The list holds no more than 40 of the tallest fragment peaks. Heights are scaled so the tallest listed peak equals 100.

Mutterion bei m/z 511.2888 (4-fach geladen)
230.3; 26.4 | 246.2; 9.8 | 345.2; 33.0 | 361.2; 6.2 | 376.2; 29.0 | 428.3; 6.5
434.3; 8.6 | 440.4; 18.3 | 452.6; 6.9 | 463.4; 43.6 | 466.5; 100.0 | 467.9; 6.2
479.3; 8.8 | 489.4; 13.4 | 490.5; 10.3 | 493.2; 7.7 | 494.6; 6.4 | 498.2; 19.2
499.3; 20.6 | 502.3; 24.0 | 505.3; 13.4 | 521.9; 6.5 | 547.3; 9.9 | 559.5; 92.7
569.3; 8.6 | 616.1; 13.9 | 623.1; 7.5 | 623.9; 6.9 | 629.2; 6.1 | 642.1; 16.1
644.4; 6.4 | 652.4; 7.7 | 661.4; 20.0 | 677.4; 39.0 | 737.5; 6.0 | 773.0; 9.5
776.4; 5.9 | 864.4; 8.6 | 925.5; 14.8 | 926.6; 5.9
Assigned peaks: y3 at 361.2, y4 at 498.2, y5 at 569.3, y8 at 925.5, y8++ at 463.4, y9++ at 642.1, y9+++ at 428.3, y11+++ at 499.3, b2 at 434.3, b3 at 547.3, b4 at 661.4, b6++ at 559.5, b9++ at 737.5, b10++ at 773.0, b4-NH3 at 644.4, y8 M+1 at 926.6
Top candidate: [TMT6plex]-FGLNVK[TMT6plex]PC[Carbamidomethyl]VAHADR 99%
Formula: C85[13C]8H150N24[15N]2O23S | Calculated mass: 2041.1297 Da | Backbone bonds with an ion: 8 of 13 | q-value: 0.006 | Source protein: von Willebrand factor type A domain (PAPYR_1358, A0ABQ8USR7) | Location: 14-27 | Measured neutral mass: 2041.126 Da | Residues the ladder does not order: F1-G2, P7-V9, A12-R14

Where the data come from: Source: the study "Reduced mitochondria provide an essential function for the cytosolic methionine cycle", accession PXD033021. The sample analysed here came from Paratrimastix pyriformis. Experimental condition: material: cells; tmt channels: differential centrifugation subcellular fractions (LOPIT). The proteins underwent trypsin digestion. Note that the data were acquired on Orbitrap Fusion with CID fragmentation. Fragments were measured at unit resolution, so match them within 0.5 m/z.